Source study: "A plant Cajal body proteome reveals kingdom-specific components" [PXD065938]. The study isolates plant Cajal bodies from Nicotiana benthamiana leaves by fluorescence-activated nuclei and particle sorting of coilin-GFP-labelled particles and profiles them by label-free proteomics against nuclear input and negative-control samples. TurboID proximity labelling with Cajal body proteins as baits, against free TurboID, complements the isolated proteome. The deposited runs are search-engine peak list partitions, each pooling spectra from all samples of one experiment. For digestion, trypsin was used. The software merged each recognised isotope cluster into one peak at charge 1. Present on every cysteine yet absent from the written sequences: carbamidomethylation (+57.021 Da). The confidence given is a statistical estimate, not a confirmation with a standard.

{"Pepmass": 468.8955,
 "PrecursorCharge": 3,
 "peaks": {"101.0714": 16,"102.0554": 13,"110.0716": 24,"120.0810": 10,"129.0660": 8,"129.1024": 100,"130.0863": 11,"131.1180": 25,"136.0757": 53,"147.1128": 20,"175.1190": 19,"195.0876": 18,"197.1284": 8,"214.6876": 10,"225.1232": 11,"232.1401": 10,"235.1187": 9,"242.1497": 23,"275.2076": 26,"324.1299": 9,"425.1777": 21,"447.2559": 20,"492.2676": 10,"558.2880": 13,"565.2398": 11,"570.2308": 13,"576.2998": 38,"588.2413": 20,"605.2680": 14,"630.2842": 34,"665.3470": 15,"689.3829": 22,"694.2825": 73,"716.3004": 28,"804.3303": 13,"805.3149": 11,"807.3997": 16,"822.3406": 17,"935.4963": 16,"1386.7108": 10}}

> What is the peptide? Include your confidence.
1. GHETYQIEGDKK (99%)

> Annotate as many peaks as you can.
101.0714: imm Q, 102.0554: imm E, 110.0716: imm H, 129.1024: y1-H2O, 130.0863: y1-NH3, 136.0757: imm Y, 147.1128: y1, 195.0876: b2, 242.1497: int. QI, 275.2076: y2, 324.1299: b3, 425.1777: b4, 447.2559: y4, 558.2880: y5-H2O, 570.2308: b5-H2O, 576.2998: y5, 588.2413: b5, 689.3829: y6, 716.3004: b6